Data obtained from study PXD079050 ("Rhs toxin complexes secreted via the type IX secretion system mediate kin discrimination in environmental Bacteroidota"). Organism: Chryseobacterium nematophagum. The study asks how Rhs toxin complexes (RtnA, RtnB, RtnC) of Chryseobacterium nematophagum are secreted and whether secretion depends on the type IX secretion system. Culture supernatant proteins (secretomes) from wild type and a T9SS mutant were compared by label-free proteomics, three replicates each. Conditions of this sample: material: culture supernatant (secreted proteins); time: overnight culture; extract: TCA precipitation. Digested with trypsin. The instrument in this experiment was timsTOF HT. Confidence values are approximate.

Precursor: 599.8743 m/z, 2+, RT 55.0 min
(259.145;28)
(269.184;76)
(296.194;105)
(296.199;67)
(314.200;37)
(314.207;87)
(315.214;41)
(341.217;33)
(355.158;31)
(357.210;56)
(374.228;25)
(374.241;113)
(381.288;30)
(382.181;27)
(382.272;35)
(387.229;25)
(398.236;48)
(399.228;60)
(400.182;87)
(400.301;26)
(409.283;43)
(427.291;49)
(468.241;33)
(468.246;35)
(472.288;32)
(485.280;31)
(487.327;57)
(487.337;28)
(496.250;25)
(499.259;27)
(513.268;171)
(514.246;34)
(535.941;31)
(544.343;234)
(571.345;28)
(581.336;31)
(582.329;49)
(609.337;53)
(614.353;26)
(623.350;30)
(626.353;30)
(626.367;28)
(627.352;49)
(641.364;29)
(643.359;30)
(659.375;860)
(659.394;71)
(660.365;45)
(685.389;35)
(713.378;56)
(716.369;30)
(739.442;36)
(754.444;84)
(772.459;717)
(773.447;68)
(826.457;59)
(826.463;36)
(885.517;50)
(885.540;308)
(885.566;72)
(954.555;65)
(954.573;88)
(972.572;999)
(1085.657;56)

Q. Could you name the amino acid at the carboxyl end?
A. K (lysine).

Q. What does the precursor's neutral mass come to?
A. 1197.734 Da, which is the difference m/z − 1.00728 multiplied by 2.

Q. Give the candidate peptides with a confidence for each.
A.
- LLSLLDGLNIK: 0.99

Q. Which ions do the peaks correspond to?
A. 296.199: b3-H2O | 314.207: b3 | 341.217: int. LNI | 357.210: y3-NH3 | 374.241: y3 | 400.182: int. DGLN | 409.283: b4-H2O | 427.291: b4 | 487.327: y4 | 544.343: y5 | 641.364: y6-H2O | 659.375: y6 | 754.444: y7-H2O | 772.459: y7 | 885.540: y8 | 954.555: y9-H2O | 972.572: y9 | 1085.657: y10

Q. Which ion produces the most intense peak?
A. m/z 972.572 is due to y9, that is, the last 9 residues (SLLDGLNIK), charge 1+.

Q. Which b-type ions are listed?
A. b3 and b4.

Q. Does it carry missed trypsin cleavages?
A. None present.

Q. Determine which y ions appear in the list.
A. y3, y4, y5, y6, y7, y8, y9 and y10.